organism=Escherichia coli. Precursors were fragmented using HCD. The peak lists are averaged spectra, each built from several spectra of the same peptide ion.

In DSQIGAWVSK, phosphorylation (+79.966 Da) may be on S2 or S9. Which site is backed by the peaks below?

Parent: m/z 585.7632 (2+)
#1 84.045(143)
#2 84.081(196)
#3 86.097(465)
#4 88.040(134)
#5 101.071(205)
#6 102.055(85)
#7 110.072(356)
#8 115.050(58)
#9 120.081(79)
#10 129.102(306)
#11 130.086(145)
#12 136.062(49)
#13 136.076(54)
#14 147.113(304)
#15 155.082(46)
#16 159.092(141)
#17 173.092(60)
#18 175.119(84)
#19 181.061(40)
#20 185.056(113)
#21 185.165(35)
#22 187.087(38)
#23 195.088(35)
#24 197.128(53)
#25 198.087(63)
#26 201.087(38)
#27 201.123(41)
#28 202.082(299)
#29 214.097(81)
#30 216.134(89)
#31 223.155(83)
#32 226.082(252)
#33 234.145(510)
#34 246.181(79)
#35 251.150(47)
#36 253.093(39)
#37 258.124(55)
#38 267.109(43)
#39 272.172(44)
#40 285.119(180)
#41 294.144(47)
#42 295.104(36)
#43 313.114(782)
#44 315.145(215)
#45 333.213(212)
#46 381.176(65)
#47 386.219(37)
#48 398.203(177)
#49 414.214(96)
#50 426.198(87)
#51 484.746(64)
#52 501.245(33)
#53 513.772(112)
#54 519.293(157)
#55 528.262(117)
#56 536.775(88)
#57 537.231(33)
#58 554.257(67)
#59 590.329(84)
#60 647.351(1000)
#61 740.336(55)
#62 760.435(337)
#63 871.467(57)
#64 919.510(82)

There is a fit between y2 at 234.145, y6 at 647.351 and y7 at 760.435 and S2, and none between y2 at 234.145, y6 at 647.351 and y7 at 760.435 and S9. The modified site is S2, giving DS[Phospho]QIGAWVSK.

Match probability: 99%
Marked peaks: y6 (647.351); b3-H3PO4 (313.114); y2 (234.145); imm(L/I) (86.097); y7 (760.435); y1-H2O (129.102); y1 (147.113); internal-GAW (315.145); y3 (333.213); imm(Q) (101.071); imm(K-NH3) (84.081); y4 (519.293); y1-NH3 (130.086); imm(Q-NH3) (84.045); imm(W) (159.092); a1 (88.040); b2-H3PO4 (185.056); internal-GAWV (414.214); y2-H2O (216.134); p-H3PO4^2 (536.775); b4-H3PO4 (426.198); y5 (590.329); b6-H3PO4 (554.257); y8-NH3 (871.467); b7-H3PO4 (740.336); internal-AW (258.124)